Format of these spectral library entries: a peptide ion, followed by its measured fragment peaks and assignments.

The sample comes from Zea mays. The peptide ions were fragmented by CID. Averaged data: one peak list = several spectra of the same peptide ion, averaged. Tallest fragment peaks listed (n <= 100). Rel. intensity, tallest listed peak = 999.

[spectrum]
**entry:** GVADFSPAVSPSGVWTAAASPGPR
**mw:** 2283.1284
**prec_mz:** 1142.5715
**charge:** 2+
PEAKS
1440.708  371 (y(15))
1353.676  445 (y(14))
1133.552  140 (precursor-H2O^2+)
1013.503  256 (y(10))
931.441  507 (b(10))
913.428  133 (b(10)-H2O)
897.948  242 (y(19)^2+)
854.433  640 (y(18)^2+)
844.409  999 (b(9))
827.418  229 (y(9))
826.398  144 (b(9)-H2O)
816.413  133 (a(9))
745.341  334 (b(8))
726.379  168 (y(8))
655.344  283 (y(7))
584.308  258 (y(6))
577.254  674 (b(6))
559.243  180 (b(6)-H2O)
513.270  351 (y(5))
426.240  478 (y(4))
Confidence in the match: 99%

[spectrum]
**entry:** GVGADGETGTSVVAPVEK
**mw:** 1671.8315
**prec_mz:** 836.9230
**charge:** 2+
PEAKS
1516.728  136 (y(16))
1384.573  230
1355.585  148
1316.557  162
1273.648  262 (y(13))
1226.459  146
1202.565  585
1201.578  166 (b(14))
1196.439  139
1146.360  142
1130.529  276 (b(13))
1106.490  197
1087.581  405 (y(11))
1074.508  137
1064.411  150
1044.467  148
1031.435  178 (b(12))
1014.438  273
1010.366  191
986.545  455 (y(10))
984.482  150
965.401  357
932.385  230 (b(11))
929.507  358 (y(9))
905.404  166
896.373  144
890.464  185
865.386  166
859.358  208
855.391  142
847.376  140
845.345  185 (b(10))
843.405  218
838.868  999
838.813  472
838.802  336
832.352  196
830.314  200
828.477  351 (y(8))
828.338  724
827.906  723 (precursor-H2O^2+)
822.676  200
817.675  185
817.354  142 (a(10))
815.321  160
805.849  233
799.399  144 (y(17)-H2O^2+)
792.309  255
791.301  197
783.265  208
774.816  166
763.349  169
761.302  146
759.366  464
758.862  191 (y(16)^2+)
743.839  191
742.445  210
742.243  173
730.856  322
723.345  196
715.817  162
711.382  143
707.240  230
692.270  203
687.288  379 (b(8))
680.309  241
666.321  193
664.315  168
648.238  157
642.378  569 (y(6))
638.733  151
631.263  205
620.189  200
613.229  164
607.272  197
602.213  158
602.147  151
592.272  398
586.238  376 (b(7))
579.948  140
569.236  261
567.215  136
558.240  293 (a(7))
557.279  140
543.305  681 (y(5))
515.279  135
484.194  218
480.262  137
475.265  158
474.282  136
472.274  545 (y(4))
452.155  157
443.624  197
427.184  201
417.203  137
409.157  144
400.178  271 (b(5))
382.164  212 (b(5)-H2O)
302.104  142
236.135  205
Confidence in the match: 99%